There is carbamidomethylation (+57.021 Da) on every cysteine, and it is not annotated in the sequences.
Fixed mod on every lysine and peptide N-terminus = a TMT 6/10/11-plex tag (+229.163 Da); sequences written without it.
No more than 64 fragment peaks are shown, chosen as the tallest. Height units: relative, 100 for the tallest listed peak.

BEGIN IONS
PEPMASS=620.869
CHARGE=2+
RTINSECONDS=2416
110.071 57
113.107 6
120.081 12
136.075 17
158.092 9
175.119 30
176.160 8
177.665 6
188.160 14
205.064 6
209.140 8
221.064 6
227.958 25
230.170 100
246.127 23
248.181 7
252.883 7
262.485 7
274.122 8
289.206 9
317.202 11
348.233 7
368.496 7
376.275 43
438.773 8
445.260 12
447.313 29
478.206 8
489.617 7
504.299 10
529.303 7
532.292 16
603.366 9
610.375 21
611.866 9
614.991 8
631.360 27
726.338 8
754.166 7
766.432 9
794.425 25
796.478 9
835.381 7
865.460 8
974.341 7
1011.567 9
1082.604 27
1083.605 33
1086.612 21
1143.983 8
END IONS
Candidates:
- SQSVYAK [near certain]
Modified residues: only the fixed ones; Calculated monoisotopic mass: 1239.7229 Da; Matched intensity: 46%; Bond coverage: 6 of 6; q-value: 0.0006; From protein: Neurogenic protein big brain (bib, P23645); Residues: 405-411; Protein's organism: Drosophila melanogaster; Precursor neutral mass: 1239.723 Da
Identified fragments: y1+ at 376.275; y2+ at 447.313; y3+ at 610.375; y5+ at 796.478; b1+ at 317.202; b2+ at 445.260; b3+ at 532.292; b4+ at 631.360; b5+ at 794.425; b6+ at 865.460; a1+ at 289.206; a3+ at 504.299; a4+ at 603.366; a5+ at 766.432; precursor-H2O++ at 611.866; immonium Y at 136.075; whole tag at 230.170

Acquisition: The biological source of the sample is Drosophila melanogaster. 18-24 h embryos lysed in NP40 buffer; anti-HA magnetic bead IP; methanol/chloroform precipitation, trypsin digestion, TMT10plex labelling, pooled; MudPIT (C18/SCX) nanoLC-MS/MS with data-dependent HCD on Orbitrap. The sample: material: embryos; time: 18-24 h after egg laying; extract: anti-HA immunoprecipitation; mixed conditions: BRWD3-HA IP and Oregon-R control IP, 3 replicates each. The protein sample was treated with trypsin for digestion. The instrument in this experiment was Orbitrap Fusion; ions were fragmented by HCD.